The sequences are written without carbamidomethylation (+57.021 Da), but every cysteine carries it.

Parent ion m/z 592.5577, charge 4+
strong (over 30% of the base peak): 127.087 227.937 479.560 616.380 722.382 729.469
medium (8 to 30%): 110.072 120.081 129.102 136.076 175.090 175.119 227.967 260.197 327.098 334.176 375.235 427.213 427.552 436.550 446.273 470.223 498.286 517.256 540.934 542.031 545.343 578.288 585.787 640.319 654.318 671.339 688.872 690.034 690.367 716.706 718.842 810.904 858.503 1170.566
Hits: {"AMPGAQRYPQTGNHELAVALSR": 0.90}
Mods: none; Mass error: +4.4 ppm; Cleavages seen: 10 of 21; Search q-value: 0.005; Order taken from the database: A1-M2, G4-N13, L20-S21
Ions assigned: [(110.07, "imm(H)"), (136.08, "imm(Y)"), (175.09, "a(2)"), (175.12, "y(1)"), (375.24, "y(3)"), (446.27, "y(4)"), (498.29, "y(9)++"), (545.34, "y(5)"), (616.38, "y(6)"), (690.03, "y(19)+++"), (690.37, "y(19)+++ isotope"), (722.38, "y(20)+++"), (729.47, "y(7)"), (858.50, "y(8)")]

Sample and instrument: Organisms in this study: Mus musculus and Heterocephalus glaber. The study asks how naked mole-rat hearts handle glycogen under anoxia and whether amylase protein is present in naked mole-rat and mouse organs. Heart, liver and brain homogenates from both species were separated by SDS-PAGE, and bands in the expected amylase size ranges were excised and analysed by proteomics to verify amylase. Sample details: extract: in-gel tryptic digest. Protease: trypsin. MS2 spectra: HCD, acquired on Orbitrap Exploris 480.